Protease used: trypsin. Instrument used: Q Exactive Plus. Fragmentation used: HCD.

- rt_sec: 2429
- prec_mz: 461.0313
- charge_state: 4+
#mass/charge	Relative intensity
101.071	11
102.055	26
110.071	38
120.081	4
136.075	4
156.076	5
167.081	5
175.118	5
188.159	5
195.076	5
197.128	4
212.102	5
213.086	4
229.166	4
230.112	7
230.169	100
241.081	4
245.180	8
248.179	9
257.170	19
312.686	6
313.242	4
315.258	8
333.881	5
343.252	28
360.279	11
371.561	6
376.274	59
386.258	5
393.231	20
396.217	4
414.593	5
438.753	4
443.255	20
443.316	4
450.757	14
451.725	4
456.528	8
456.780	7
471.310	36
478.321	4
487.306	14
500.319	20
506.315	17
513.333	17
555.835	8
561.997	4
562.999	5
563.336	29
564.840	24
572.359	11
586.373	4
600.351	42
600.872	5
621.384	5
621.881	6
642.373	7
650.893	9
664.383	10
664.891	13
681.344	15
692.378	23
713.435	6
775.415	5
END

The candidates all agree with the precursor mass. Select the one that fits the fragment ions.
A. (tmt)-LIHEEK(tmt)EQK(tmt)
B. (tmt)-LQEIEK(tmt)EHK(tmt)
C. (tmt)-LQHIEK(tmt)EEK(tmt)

The answer is B. Count of matched b and y ions: 2 for A, 14 for B and 3 for C.

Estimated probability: 0.99
What each peak is: 101.071 imm Q, 102.055 imm E, 110.071 imm H, 230.169 cleaved tag, 257.170 y2 2+, 312.686 y3-H2O 2+, 315.258 a1, 333.881 y4 3+, 343.252 b1, 376.274 y1, 414.593 y6 3+, 443.316 a2, 456.528 parent-H2O 4+, 456.780 parent-H2O 4+ isotope, 471.310 b2, 487.306 EK(tmt) internal, 500.319 y4 2+, 513.333 y2, 555.835 y5-H2O 2+, 564.840 y5 2+, 572.359 a3, 600.351 b3, 621.384 y6 2+, 621.881 y6 2+ isotope, 642.373 y3, 664.891 b7 2+, 713.435 b4